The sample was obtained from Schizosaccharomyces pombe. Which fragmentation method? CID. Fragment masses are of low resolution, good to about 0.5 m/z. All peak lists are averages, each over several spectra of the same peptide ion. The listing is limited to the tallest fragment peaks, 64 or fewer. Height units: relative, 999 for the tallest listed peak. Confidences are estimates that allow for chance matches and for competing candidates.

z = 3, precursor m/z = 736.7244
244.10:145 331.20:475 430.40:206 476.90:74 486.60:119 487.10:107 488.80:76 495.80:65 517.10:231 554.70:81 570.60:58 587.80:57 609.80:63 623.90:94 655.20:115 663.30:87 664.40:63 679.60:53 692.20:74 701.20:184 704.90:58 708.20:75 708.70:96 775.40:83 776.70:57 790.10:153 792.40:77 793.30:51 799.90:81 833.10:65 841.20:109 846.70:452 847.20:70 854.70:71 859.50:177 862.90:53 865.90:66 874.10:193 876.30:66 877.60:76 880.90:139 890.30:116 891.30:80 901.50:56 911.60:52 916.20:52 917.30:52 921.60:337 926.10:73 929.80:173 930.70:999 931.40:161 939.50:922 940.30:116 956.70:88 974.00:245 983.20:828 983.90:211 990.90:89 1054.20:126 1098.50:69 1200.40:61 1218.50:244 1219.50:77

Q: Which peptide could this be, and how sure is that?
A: HSLDPLLTIFDYYLSVSPK (confidence 99%)

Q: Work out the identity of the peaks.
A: 244.10 y2, 331.20 y3, 430.40 y4, 495.80 b9^2+, 517.10 y5, 609.80 y10^2+, 663.30 b6, 775.40 y7-18, 790.10 b13^2+, 846.70 b14^2+, 859.50 b8-18, 877.60 b8, 880.90 b15-18^2+, 890.30 b15^2+, 930.70 b16-18^2+, 939.50 b16^2+, 956.70 y8, 974.00 b17-18^2+, 983.20 b17^2+, 1218.50 y10, 1219.50 y10 isotope